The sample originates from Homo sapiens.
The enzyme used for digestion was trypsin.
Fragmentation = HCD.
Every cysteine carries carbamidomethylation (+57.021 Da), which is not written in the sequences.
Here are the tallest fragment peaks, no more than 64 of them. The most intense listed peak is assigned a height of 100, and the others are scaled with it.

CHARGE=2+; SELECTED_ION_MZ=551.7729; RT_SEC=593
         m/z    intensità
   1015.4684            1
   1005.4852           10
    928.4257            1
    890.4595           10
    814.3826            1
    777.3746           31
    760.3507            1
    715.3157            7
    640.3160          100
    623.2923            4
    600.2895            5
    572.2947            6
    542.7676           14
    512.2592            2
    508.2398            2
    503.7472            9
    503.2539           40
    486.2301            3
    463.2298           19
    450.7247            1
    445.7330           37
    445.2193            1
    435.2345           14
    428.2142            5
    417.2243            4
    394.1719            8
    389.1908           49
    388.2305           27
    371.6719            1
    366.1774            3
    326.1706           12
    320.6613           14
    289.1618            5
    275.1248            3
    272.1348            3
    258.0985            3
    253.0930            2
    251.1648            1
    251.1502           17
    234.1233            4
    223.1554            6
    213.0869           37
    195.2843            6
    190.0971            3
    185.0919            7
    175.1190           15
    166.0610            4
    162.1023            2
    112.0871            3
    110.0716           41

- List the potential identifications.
  PDLHHDVNR (almost certain, 99%)

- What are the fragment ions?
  {"y1": 175.12, "y2": 289.16, "y3": 388.23, "y4": 503.25, "y5": 640.32, "y5++": 320.66, "y6": 777.37, "y6++": 389.19, "y7": 890.46, "y7++": 445.73, "y8": 1005.49, "b2": 213.09, "b3": 326.17, "b4": 463.23, "b5": 600.29, "b6": 715.32, "b7": 814.38, "b8": 928.43, "y2-NH3": 272.13, "y4-NH3": 486.23, "y5-NH3": 623.29, "y6-NH3": 760.35, "b4-H2O": 445.22, "a2": 185.09, "a4": 435.23, "a5": 572.29, "precursor-H2O++": 542.77, "internal-LH-CO": 223.16, "internal-LH": 251.15, "internal-HD": 253.09, "internal-HH": 275.12, "internal-DLH": 366.18, "immonium H": 110.07, "immonium R-NH3": 112.09}

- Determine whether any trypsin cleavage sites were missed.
  No.

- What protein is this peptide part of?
  Attractin (ATRN, O75882), residues 606 to 614.